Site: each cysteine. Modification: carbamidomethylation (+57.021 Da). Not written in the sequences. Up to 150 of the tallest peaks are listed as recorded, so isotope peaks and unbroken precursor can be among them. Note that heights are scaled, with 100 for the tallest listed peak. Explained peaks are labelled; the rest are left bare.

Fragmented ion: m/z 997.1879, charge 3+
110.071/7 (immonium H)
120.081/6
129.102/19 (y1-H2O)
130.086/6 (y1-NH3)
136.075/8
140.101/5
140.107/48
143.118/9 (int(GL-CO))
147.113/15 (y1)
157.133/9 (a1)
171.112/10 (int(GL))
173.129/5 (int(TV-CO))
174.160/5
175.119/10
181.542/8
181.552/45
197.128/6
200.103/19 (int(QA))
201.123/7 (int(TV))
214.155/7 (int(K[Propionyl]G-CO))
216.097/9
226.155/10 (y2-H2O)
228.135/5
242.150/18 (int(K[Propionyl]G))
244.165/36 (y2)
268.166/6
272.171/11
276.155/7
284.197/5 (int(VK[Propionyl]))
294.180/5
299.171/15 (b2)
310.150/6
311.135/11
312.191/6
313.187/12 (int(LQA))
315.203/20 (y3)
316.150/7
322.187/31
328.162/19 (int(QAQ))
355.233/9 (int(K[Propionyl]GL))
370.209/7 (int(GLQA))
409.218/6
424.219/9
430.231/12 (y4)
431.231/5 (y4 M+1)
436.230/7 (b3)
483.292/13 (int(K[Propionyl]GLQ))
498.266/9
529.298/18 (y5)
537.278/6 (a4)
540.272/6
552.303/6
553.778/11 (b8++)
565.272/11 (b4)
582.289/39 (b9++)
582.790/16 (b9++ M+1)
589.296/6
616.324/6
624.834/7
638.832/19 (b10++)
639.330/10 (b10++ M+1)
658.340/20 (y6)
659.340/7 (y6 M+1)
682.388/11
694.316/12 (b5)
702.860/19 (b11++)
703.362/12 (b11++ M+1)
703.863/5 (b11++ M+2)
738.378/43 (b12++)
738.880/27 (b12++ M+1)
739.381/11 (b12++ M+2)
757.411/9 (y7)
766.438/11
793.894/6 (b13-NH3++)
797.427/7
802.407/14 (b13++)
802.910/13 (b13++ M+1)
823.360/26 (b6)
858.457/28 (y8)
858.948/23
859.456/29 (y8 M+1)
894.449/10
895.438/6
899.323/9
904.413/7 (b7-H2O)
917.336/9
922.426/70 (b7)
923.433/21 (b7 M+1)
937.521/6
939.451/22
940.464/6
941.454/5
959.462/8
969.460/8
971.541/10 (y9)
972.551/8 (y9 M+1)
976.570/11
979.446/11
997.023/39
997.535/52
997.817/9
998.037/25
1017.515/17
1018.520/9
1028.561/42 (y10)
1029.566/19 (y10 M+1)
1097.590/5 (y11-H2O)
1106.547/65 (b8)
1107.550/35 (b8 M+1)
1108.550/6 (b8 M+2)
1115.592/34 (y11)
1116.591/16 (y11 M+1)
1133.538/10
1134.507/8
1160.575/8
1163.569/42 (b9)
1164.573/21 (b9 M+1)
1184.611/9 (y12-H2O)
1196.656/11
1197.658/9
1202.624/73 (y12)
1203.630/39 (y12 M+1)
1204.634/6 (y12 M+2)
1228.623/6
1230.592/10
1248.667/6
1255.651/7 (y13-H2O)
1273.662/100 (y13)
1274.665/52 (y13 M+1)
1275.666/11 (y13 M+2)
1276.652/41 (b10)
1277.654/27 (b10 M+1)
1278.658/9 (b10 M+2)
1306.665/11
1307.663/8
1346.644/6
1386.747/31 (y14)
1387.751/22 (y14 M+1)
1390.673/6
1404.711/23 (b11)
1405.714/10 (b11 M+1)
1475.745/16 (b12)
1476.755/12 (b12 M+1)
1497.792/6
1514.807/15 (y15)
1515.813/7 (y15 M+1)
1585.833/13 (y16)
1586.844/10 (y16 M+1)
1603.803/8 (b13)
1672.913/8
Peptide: K[Propionyl]NHEEEVK[Propionyl]GLQAQIASSGLTVEVDAPK
Confidence in the match: strong, 85%
Competing matches: anything else, very weak, 15%
Mods: propionylation on K1 and propionylation on K8
Chemical formula: C129H213N35O46
Intensity explained: 69%
Bond coverage: 25 of 26
Source protein: Keratin, type I cytoskeletal 18 (KRT18, P05783)
Protein positions: 215-241
Species: Homo sapiens
Residues the ladder does not order: K1-N2

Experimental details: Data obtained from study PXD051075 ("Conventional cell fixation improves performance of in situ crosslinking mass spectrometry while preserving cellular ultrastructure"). The study covers Escherichia coli and Homo sapiens. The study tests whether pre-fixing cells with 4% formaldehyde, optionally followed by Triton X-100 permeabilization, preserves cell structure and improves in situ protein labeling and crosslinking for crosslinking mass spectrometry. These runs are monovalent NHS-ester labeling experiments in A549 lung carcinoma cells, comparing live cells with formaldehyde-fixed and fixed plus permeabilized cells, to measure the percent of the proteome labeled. Experimental condition: strain: A549; material: cells; treatment: 4% formaldehyde fixation; dose: 1 mM labeling reagent; time: 30 min labeling; medium: Ham's F-12K with 10% FBS. The proteins were cleaved with trypsin. Fragmentation by HCD; spectra measured on Orbitrap Eclipse.